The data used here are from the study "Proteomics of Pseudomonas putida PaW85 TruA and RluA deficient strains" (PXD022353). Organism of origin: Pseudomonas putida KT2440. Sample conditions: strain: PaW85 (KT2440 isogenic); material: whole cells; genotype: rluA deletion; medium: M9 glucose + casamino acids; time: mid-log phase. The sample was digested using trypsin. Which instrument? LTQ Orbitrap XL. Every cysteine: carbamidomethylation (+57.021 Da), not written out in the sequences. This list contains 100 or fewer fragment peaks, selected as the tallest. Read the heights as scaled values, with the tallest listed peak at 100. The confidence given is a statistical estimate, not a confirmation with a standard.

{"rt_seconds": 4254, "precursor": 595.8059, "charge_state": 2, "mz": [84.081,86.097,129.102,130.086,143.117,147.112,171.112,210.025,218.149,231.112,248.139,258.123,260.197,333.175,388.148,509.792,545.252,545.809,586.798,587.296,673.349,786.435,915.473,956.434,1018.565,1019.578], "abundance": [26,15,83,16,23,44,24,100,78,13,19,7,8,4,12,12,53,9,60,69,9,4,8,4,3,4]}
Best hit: QFELKPDDAK
Estimated probability: 99%
Modified residues: none
Formula: C53H83N13O18
Monoisotopic mass: 1189.5979 Da
Precursor error: -0.6 ppm
From protein: Trigger factor (tig, Q88KJ1)
Organism: Pseudomonas putida
Precursor neutral mass: 1189.597 Da
Stretches of unproven order: Q1-F2, P6-D7
Labelled peaks:
147.112 y1+ +K
218.149 y2+ +A
333.175 y3+ +D
545.252 y5+ +PD
673.349 y6+ +K
786.435 y7+ +L
915.473 y8+ +E
129.102 y1-H2O+
130.086 y1-NH3+
258.123 b2-H2O+
388.148 b3-NH3+
956.434 b8-NH3+
248.139 a2+
586.798 p-H2O++
587.296 p-NH3++
84.081 imm(K-NH3)
86.097 imm(L/I)